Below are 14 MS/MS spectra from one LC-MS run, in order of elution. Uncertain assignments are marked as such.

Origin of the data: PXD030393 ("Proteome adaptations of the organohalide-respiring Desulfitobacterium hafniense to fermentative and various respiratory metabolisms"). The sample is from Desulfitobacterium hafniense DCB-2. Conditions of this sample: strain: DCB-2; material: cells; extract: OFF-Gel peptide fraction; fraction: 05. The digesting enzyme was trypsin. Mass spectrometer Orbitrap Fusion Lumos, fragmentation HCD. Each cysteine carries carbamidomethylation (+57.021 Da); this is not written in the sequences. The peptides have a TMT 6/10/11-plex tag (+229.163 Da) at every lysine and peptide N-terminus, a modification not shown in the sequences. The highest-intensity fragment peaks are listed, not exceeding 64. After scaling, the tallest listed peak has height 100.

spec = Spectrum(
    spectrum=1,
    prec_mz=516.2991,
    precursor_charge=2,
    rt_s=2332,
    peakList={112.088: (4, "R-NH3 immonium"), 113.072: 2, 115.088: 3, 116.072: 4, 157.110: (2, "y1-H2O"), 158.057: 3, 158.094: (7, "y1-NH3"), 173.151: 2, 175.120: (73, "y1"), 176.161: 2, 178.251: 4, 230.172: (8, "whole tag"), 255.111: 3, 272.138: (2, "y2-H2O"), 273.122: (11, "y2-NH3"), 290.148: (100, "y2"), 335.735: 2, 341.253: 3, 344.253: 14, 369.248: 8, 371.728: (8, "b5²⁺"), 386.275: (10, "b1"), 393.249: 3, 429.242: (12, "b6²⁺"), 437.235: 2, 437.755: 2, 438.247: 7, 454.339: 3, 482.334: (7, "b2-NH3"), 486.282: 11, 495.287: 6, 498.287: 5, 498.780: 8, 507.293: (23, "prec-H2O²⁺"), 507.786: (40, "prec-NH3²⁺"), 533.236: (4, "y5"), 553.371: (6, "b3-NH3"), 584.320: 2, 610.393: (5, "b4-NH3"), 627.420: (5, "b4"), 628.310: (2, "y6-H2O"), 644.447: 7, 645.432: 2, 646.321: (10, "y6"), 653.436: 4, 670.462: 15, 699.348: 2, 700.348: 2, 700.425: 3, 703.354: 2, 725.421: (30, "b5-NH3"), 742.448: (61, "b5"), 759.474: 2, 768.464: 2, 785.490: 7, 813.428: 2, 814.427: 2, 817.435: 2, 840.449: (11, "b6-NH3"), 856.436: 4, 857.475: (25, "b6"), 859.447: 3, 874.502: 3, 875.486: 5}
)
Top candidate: RLAGDDR [0.98]

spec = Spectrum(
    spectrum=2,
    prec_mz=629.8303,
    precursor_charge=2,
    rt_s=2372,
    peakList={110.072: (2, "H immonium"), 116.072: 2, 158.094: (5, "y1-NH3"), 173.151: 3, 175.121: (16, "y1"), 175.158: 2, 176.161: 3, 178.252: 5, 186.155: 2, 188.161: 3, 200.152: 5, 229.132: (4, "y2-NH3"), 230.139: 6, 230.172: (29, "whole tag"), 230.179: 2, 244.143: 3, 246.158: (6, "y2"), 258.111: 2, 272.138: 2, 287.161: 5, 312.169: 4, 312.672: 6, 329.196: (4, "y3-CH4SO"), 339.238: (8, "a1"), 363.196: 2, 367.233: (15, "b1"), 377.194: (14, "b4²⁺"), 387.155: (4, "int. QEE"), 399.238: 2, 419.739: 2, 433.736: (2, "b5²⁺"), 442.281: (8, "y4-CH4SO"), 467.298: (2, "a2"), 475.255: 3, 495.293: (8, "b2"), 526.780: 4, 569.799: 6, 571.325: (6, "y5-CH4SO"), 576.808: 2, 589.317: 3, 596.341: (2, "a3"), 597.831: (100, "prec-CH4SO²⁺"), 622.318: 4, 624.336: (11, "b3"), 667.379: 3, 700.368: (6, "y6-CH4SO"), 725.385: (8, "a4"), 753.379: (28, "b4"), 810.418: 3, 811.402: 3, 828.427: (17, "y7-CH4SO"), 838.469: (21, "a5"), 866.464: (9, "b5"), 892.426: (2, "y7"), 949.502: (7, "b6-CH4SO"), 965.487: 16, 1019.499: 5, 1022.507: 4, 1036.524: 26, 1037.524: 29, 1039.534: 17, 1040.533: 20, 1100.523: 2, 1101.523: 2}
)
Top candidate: HQEEIM[Oxidation]AR [0.99]

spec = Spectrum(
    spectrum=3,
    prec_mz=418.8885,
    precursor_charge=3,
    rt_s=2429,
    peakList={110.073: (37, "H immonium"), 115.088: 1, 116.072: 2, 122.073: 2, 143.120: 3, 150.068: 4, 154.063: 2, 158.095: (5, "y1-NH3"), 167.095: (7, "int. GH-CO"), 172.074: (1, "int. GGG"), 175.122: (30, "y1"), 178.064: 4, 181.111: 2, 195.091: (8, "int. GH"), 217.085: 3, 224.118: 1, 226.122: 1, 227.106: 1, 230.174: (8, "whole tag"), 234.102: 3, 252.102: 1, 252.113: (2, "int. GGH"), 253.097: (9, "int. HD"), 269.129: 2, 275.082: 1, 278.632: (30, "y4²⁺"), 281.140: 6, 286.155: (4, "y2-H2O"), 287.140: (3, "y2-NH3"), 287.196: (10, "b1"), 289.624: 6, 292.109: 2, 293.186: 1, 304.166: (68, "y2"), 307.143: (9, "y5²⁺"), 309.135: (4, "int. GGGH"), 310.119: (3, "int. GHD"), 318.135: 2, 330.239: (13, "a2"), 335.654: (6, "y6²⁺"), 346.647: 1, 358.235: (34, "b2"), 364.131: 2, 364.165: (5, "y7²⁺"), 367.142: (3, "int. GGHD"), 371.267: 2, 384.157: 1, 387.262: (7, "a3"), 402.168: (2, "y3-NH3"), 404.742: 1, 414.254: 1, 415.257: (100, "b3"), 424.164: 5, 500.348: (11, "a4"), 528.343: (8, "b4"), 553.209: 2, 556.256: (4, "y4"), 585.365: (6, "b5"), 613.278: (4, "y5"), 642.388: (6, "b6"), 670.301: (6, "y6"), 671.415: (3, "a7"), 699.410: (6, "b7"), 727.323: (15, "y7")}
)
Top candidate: GAGLGGGHDER [0.99]

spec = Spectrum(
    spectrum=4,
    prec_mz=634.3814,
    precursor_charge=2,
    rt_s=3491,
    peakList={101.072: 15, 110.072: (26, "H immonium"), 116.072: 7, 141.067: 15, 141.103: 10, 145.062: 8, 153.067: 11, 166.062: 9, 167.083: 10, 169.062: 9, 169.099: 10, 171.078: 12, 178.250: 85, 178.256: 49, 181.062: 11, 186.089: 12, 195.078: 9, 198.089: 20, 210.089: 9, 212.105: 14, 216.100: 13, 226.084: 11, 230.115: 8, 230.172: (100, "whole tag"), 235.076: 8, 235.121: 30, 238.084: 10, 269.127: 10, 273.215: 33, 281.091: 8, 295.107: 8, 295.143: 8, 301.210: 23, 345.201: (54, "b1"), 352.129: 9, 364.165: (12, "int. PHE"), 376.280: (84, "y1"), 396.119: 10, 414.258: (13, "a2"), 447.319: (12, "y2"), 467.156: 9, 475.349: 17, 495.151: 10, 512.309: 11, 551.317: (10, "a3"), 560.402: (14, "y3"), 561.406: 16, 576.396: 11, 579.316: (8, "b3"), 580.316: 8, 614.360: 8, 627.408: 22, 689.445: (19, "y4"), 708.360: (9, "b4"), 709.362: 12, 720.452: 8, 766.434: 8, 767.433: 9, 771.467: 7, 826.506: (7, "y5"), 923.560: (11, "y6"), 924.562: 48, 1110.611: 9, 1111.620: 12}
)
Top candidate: DPHELAK [0.99]

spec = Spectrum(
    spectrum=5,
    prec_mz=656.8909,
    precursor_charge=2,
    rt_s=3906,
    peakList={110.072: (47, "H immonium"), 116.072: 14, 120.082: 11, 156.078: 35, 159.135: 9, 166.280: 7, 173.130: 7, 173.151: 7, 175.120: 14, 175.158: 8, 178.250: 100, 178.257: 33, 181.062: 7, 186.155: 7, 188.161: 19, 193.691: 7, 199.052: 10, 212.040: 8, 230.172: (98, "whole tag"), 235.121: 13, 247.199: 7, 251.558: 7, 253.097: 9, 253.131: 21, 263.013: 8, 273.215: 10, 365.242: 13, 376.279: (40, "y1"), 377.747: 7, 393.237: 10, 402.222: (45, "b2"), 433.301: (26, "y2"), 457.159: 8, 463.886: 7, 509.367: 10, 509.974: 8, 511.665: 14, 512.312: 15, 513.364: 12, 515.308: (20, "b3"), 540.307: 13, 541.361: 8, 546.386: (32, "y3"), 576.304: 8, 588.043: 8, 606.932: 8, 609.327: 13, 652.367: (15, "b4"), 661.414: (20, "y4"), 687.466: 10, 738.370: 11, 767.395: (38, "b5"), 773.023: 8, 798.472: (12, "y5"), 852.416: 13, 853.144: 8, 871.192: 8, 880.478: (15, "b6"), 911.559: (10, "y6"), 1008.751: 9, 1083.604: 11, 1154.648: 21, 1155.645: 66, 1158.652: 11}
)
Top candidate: GDIHDIGK [0.45]; else GDIHDLGK [0.30]; else GDLHDIGK [0.20]

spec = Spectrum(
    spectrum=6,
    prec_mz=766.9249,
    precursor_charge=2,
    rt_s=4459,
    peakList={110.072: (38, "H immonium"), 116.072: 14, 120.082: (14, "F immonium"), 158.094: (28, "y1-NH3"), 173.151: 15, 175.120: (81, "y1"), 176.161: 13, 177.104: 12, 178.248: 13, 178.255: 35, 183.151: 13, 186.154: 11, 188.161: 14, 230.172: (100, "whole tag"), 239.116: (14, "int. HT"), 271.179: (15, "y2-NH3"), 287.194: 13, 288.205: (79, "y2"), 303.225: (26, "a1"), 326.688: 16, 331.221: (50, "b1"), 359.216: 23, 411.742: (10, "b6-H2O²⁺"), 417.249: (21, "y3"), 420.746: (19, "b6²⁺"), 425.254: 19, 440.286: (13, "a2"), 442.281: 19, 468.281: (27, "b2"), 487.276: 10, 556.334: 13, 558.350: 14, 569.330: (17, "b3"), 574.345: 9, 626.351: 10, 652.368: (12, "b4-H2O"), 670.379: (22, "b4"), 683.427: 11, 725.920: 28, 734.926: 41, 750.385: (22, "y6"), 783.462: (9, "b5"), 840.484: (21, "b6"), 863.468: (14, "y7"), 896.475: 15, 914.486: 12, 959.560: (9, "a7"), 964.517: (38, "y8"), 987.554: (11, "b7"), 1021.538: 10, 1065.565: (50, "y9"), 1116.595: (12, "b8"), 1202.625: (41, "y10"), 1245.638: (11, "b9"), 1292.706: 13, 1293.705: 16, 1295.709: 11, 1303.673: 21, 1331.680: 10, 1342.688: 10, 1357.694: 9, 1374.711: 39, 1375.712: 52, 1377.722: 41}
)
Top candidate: THTTLGFEELR [0.99]

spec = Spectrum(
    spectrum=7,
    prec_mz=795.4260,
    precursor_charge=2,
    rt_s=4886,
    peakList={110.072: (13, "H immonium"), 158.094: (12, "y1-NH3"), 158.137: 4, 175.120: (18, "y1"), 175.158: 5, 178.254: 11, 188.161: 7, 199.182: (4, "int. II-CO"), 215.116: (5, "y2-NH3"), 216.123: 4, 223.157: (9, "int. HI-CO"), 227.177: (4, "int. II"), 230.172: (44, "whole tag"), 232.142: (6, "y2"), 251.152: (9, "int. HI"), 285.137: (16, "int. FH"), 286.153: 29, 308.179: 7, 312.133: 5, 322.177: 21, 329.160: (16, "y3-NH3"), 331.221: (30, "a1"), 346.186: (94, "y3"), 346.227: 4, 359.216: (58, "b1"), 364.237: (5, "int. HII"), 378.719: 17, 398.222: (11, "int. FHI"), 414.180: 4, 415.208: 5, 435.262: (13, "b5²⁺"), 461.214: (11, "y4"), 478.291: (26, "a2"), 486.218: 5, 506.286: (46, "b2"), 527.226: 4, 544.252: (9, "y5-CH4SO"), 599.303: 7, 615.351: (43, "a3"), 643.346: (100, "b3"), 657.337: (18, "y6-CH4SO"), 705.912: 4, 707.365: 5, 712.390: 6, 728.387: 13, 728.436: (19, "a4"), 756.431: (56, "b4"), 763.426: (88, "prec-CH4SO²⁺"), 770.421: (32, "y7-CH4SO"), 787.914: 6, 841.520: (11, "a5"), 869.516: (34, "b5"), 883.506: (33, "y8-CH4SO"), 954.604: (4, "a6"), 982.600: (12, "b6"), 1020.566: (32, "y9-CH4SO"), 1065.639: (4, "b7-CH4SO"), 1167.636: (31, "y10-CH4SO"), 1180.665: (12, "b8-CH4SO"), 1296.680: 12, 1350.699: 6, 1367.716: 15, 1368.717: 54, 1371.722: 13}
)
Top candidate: EFHIILM[Oxidation]DNGR [0.99]

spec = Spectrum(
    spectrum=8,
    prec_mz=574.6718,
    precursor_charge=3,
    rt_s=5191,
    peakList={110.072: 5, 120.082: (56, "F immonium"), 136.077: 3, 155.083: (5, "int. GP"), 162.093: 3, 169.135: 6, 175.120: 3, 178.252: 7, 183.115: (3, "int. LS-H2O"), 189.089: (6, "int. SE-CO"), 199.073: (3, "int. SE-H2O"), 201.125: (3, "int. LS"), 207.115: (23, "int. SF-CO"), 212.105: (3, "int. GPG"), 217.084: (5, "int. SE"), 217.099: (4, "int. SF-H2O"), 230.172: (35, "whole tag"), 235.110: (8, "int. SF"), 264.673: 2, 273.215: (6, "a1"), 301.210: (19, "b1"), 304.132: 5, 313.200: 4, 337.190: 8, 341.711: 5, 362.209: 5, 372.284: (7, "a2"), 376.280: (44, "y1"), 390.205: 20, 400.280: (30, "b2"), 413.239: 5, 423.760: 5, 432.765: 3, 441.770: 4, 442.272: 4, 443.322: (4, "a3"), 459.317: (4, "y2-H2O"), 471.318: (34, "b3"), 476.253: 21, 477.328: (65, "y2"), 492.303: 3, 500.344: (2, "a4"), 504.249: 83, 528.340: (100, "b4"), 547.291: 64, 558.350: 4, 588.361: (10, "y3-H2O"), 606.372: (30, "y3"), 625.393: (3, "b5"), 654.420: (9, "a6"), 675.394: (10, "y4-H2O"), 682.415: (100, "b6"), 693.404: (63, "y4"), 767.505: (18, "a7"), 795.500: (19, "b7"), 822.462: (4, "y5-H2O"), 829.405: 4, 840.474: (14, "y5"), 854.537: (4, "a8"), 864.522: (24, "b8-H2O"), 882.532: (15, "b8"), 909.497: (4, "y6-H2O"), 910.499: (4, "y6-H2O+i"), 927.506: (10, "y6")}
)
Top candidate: AVAGPGLSFSETK [0.99]

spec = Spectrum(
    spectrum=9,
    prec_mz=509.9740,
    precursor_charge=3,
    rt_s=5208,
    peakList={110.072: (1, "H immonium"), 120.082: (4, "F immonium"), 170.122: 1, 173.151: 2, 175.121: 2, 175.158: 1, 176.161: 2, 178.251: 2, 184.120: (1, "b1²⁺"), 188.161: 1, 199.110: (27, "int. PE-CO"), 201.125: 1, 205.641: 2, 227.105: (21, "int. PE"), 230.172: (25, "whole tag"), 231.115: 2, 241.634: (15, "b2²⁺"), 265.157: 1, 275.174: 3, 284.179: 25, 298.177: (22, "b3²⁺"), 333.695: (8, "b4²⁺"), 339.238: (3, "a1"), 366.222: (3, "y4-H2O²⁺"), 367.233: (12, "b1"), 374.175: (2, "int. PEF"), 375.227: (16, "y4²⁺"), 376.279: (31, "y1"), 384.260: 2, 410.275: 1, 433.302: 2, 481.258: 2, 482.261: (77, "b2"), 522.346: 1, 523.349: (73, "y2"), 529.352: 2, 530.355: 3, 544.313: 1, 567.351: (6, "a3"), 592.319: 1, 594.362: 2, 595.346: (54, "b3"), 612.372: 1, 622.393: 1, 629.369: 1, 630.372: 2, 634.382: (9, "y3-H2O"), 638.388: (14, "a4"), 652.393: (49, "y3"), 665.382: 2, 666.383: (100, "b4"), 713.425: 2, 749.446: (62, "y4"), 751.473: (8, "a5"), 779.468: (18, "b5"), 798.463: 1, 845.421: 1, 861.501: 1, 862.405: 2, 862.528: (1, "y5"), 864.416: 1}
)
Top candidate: HDLALPEFK [0.99]

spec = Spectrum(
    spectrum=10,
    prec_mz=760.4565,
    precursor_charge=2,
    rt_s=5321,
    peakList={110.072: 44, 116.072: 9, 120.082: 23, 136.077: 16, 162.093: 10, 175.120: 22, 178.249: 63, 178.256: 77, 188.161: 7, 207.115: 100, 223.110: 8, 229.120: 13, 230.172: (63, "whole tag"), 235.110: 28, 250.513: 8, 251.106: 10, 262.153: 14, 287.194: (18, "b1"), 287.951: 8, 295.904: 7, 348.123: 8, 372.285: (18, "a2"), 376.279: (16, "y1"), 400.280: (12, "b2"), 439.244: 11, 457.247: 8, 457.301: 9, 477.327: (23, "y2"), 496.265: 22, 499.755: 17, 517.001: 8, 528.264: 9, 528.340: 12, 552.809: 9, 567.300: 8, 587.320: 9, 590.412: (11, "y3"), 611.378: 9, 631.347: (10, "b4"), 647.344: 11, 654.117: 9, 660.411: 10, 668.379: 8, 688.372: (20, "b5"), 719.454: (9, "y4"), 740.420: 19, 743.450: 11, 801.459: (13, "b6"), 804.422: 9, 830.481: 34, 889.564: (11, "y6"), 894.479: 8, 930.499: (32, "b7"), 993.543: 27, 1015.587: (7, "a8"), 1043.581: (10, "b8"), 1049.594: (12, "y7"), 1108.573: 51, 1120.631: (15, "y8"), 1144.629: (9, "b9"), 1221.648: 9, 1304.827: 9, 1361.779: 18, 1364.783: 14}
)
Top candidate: GIACGLEITK [0.99]

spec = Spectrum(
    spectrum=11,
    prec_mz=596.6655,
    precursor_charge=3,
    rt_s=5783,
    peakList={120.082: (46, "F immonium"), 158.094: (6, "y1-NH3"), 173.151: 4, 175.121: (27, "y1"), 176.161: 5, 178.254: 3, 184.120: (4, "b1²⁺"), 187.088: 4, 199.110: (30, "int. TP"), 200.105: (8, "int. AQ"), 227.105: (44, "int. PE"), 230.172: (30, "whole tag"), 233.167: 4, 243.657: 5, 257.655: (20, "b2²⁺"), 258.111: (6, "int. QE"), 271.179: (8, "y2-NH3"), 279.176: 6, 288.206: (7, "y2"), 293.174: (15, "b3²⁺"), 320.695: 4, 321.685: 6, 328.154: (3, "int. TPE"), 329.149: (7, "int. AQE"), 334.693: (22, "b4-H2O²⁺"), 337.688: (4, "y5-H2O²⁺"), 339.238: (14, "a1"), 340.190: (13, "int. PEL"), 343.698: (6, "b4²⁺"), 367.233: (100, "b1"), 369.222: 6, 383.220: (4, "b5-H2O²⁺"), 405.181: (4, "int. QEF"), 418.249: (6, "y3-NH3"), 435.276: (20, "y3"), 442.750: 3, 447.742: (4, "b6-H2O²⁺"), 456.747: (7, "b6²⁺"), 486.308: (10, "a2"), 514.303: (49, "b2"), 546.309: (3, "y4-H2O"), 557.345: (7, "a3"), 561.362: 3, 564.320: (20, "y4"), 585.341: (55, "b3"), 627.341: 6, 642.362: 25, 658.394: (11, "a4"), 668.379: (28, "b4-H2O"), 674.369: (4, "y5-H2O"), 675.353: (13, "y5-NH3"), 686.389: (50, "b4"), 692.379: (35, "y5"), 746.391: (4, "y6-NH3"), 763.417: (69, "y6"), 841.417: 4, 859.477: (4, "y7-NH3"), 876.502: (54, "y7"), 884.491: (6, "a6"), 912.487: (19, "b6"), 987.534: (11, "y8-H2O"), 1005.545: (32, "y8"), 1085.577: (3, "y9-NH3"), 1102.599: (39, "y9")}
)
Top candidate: HFATPELAQEFLR [0.99]

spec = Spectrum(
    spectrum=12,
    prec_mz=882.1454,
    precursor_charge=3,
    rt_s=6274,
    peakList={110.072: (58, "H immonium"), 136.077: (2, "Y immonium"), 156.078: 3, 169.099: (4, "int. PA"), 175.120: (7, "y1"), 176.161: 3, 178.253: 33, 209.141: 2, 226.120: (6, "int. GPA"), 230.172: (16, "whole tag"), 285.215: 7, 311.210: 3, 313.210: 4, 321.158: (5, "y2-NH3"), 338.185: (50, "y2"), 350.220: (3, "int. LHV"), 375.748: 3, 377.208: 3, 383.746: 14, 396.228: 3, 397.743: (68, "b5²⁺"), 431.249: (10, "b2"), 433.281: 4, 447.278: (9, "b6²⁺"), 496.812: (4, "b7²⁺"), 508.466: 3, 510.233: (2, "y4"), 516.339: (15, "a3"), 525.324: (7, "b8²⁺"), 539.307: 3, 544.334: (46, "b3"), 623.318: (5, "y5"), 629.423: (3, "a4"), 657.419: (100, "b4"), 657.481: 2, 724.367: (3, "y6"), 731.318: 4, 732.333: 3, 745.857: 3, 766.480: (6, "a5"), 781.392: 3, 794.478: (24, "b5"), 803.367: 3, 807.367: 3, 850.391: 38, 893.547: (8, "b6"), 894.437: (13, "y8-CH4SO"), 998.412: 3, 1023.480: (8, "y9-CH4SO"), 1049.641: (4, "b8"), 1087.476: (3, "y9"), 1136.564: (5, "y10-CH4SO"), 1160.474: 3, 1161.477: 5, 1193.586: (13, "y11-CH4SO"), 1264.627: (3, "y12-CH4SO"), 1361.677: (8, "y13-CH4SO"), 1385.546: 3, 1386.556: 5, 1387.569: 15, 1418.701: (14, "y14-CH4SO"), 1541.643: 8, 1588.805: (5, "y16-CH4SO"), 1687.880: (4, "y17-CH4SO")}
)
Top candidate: SNILHVVGLGPAGLESM[Oxidation]TLGDYR [0.99]

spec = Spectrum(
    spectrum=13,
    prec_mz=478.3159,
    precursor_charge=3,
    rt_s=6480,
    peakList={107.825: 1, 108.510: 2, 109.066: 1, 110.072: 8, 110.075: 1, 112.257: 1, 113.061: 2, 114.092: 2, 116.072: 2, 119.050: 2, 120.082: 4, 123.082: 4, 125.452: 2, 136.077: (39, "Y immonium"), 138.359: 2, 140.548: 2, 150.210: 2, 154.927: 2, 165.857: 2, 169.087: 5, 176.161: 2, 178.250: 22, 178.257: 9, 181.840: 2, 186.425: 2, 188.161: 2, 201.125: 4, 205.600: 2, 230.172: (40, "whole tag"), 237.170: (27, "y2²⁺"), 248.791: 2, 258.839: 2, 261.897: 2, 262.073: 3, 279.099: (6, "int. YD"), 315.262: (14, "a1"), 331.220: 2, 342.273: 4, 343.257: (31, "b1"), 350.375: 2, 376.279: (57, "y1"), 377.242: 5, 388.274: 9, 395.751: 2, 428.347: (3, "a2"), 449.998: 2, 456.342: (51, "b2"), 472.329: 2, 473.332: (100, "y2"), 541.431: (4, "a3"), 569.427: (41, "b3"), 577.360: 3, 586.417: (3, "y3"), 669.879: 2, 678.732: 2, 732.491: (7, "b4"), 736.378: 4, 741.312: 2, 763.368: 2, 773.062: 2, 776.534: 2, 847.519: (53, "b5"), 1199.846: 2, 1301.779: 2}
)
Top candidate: ILIYDLPK [0.99]

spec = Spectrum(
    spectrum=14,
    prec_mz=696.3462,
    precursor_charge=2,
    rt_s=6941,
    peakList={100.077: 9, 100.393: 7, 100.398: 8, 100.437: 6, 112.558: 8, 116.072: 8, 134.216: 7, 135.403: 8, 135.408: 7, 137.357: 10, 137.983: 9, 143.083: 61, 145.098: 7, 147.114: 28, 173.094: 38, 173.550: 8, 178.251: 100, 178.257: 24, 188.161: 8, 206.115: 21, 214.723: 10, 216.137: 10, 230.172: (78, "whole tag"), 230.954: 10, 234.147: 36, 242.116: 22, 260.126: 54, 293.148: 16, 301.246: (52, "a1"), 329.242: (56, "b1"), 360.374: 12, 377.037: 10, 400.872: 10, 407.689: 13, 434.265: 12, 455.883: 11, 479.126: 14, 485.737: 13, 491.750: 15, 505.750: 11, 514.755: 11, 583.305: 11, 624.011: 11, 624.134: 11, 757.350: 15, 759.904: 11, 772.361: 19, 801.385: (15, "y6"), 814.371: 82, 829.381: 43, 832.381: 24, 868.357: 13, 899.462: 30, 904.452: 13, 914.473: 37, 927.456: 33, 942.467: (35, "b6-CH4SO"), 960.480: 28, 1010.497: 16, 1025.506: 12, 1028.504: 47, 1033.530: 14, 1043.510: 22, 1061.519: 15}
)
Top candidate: VM[Oxidation]DHFMNPR [0.75]; else VMDHFM[Oxidation]NPR [0.05]